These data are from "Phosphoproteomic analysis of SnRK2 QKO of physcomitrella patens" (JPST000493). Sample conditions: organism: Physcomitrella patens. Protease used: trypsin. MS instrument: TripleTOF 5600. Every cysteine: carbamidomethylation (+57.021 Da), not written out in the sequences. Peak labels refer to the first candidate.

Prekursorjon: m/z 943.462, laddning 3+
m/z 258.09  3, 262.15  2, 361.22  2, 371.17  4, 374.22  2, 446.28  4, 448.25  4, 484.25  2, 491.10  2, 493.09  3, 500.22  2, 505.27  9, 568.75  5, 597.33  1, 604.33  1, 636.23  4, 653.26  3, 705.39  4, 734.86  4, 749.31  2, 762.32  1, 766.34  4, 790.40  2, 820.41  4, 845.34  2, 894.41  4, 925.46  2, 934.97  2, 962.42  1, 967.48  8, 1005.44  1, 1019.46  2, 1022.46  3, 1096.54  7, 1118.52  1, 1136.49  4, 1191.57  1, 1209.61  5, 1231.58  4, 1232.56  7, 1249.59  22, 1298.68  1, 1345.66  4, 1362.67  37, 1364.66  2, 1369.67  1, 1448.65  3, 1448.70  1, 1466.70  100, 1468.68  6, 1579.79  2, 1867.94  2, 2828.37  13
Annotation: y2+ +SR 262.15; y3+ +V 361.22; y4+ +S 448.25; y5+ +G 505.27; y6+ +V 604.33; y7+ +T 705.39; y8+ +D 820.41; y9+ +F 967.48; y9++ 484.25; y10+ +E 1096.54; y11+ +I 1209.61; y12+ +C 1369.67; y13+ +P 1466.70; y14+ +I 1579.79; y14++ 790.40; b5+ 653.26; b6+ +I 766.34; b7+ +Q 894.41; b8+ +Q 1022.46; b9+ +N 1136.49; b10+ +L 1249.59; b11+ +I 1362.67; y13-H2O+ 1448.70; b5-NH3+ 636.23; b6-NH3+ 749.31; b8-NH3+ 1005.44; b10-H2O+ 1231.58; b10-NH3+ 1232.56; b11-CH4SO+ 1298.68; b11-NH3+ 1345.66; precursor+ 2828.37; internal PC 258.09; internal IPC 371.17; internal PCIE 500.22
Best candidate: QVDYM[Oxidation]IQQNLIPCIEFDTVGSVSR - confident, 99%
Chemical formula: C122H194N32O41S2
Monoisotopic mass: 2827.3521 Da
Explained intensity: 86%
Bonds covered: 18 of 23